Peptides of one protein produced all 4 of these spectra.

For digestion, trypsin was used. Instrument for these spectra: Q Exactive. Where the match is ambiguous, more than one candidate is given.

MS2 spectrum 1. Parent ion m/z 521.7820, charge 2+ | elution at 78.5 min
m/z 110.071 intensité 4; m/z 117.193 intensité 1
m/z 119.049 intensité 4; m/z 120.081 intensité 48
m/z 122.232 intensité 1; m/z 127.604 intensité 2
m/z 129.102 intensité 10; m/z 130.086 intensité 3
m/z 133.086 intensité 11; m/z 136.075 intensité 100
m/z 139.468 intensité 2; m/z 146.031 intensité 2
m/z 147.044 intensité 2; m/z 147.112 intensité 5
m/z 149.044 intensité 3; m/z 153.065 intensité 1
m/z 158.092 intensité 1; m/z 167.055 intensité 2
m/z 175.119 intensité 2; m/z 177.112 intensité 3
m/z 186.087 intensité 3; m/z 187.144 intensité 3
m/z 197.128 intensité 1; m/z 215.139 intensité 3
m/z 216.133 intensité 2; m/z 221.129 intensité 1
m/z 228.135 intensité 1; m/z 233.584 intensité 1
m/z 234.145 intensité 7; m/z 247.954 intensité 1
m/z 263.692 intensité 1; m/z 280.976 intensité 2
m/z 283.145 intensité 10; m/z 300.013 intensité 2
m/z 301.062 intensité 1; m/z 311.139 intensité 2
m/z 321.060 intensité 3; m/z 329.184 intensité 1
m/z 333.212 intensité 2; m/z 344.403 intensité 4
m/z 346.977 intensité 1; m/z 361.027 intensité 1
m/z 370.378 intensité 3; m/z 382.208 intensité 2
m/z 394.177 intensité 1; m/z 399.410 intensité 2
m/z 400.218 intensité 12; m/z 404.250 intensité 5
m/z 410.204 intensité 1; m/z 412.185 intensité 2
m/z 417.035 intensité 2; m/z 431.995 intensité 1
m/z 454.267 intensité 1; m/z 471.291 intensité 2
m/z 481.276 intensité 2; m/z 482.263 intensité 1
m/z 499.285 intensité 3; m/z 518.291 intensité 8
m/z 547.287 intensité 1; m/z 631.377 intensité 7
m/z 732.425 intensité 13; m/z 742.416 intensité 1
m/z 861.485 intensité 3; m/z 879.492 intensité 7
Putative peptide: YFTLNAVSK (confident)
Fragment matches:
147.112 y1
234.145 y2
333.212 y3
404.250 y4
518.291 y5
631.377 y6
732.425 y7
879.492 y8
311.139 b2
412.185 b3
129.102 y1-H2O
130.086 y1-NH3
216.133 y2-H2O
861.485 y8-H2O
394.177 b3-H2O
283.145 a2
158.092 int NA-CO
186.087 int NA
187.144 int TL-CO
197.128 int TL-H2O
215.139 int TL
228.135 int LN
329.184 int TLN
400.218 int TLNA
120.081 Imm-F
136.075 Imm-Y

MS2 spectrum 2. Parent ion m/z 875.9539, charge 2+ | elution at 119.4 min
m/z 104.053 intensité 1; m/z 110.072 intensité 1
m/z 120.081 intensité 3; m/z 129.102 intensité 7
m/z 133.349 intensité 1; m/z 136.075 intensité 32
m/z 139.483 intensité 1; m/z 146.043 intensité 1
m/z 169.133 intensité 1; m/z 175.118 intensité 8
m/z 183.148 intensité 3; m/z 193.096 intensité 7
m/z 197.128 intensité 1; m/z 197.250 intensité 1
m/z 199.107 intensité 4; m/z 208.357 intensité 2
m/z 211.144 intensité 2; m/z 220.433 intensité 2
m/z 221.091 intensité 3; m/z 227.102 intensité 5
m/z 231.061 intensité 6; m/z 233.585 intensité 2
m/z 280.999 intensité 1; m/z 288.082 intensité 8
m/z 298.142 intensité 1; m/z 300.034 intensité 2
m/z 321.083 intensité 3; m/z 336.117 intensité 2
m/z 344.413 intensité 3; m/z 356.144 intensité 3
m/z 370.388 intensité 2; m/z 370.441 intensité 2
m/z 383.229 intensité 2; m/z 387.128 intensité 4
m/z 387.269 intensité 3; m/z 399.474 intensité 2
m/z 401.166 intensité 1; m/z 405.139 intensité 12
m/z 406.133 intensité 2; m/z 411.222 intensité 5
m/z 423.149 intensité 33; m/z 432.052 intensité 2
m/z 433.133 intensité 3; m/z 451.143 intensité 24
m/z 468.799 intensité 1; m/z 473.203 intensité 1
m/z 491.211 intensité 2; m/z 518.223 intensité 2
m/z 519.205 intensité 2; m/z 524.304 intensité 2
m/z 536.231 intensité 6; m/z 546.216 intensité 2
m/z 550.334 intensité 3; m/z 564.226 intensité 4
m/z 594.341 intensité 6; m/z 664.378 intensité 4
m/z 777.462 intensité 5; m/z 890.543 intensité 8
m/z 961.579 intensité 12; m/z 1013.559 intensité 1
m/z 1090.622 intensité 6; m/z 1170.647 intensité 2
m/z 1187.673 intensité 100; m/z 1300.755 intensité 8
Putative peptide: DDGYLPEALLNYLVR (confident)
Fragment matches:
175.118 y1
387.269 y3
550.334 y4
664.378 y5
777.462 y6
890.543 y7
961.579 y8
1090.622 y9
1187.673 y10
594.341 y10++
1300.755 y11
231.061 b2
288.082 b3
451.143 b4
564.226 b5
1170.647 y10-NH3
433.133 b4-H2O
546.216 b5-H2O
423.149 a4
536.231 a5
183.148 int LP-CO
193.096 int GY-CO
199.107 int PE-CO
211.144 int LP
221.091 int GY
227.102 int PE
336.117 int DGY
411.222 int LPEA
524.304 int PEALL
136.075 Imm-Y

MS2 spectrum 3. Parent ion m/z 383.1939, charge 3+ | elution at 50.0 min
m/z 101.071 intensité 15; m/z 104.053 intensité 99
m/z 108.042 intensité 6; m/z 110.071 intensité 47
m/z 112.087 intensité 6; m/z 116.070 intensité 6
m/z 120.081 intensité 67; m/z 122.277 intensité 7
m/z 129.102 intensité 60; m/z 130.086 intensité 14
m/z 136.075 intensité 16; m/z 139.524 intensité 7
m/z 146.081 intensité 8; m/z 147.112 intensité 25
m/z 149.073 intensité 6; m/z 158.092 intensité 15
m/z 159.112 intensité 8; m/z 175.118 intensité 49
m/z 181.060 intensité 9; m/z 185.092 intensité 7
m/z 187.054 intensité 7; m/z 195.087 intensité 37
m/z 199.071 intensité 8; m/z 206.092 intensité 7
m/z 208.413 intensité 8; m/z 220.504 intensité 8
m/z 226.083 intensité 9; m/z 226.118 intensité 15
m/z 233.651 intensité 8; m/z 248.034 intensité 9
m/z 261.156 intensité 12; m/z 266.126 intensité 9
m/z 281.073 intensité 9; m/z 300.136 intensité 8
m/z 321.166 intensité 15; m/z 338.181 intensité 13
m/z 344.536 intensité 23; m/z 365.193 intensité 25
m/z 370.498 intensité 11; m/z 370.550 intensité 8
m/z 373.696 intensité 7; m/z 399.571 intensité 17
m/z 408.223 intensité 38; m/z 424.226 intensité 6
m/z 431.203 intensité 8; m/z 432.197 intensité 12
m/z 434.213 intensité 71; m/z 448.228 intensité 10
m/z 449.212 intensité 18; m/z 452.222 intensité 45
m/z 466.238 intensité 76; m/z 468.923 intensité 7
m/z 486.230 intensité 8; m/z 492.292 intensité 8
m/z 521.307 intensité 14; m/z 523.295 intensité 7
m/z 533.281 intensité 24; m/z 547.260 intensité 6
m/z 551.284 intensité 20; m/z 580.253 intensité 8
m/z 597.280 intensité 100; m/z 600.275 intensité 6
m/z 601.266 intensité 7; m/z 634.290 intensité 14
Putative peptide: HGAVSVMQYR (confident)
Fragment matches:
175.118 y1
338.181 y2
466.238 y3
597.280 y4
195.087 b2
266.126 b3
365.193 b4
452.222 b5
551.284 b6
158.092 y1-NH3
448.228 y3-H2O
449.212 y3-NH3
580.253 y4-NH3
434.213 b5-H2O
533.281 b6-H2O
424.226 a5
523.295 a6
101.071 Imm-Q
104.053 Imm-M
110.071 Imm-H
112.087 Imm-R-NH3
136.075 Imm-Y

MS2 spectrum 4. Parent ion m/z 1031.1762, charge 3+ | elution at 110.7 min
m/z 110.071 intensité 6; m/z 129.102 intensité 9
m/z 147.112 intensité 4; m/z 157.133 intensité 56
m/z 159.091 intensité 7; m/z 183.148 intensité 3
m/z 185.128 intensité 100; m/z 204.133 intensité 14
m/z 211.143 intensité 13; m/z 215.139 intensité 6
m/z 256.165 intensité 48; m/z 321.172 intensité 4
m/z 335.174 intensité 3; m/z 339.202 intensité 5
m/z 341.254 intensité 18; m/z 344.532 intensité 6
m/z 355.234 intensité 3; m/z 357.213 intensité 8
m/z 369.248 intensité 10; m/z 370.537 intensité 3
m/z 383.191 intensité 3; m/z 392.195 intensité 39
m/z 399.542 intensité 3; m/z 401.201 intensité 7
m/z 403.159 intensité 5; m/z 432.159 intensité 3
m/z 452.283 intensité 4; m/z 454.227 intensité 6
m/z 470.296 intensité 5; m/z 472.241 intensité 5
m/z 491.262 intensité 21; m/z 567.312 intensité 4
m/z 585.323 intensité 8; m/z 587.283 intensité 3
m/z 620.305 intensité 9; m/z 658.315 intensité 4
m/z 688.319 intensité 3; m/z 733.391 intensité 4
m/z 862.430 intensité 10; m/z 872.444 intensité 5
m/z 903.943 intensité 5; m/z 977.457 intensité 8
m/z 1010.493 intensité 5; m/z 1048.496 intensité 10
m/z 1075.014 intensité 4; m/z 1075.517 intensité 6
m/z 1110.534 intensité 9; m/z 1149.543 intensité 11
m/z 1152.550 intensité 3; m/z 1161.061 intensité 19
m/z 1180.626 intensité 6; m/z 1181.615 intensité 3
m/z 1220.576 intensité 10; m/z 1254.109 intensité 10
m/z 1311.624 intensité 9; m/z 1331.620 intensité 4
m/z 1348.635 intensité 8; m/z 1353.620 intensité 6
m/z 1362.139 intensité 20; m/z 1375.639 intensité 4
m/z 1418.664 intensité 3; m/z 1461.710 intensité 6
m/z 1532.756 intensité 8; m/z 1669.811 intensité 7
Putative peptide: LAAITDWTAENVHHAIQATADELEVGMGK (confident)
Fragment matches:
147.112 y1
204.133 y2
335.174 y3
392.195 y4
491.262 y5
620.305 y6
733.391 y7
862.430 y8
977.457 y9
1048.496 y10
1149.543 y11
1220.576 y12
1348.635 y13
1461.710 y14
1532.756 y15
1669.811 y16
903.943 y17++
1010.493 y19++
1075.014 y20++
1110.534 y21++
1161.061 y22++
1254.109 y23++
1311.624 y24++
1362.139 y25++
1418.664 y26++
185.128 b2
256.165 b3
369.248 b4
470.296 b5
585.323 b6
872.444 b8
129.102 y1-H2O
1331.620 y13-NH3
1152.550 y22-NH3++
1353.620 y25-NH3++
452.283 b5-H2O
567.312 b6-H2O
157.133 a2
341.254 a4
215.139 int IT
357.213 int AAIT
401.201 int AITD
403.159 int TDW
110.071 Imm-H
159.091 Imm-W
1075.517 y20++ isotope

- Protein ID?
  Glutamate--tRNA ligase (gltX, Q8XBN2, Escherichia coli).

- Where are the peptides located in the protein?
  HGAVSVMQYR (242-251), DDGYLPEALLNYLVR (252-266), YFTLNAVSK (285-293), LAAITDWTAENVHHAIQATADELEVGMGK (395-423).

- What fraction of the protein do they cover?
  They account for 63 of the protein's 471 residues (13%).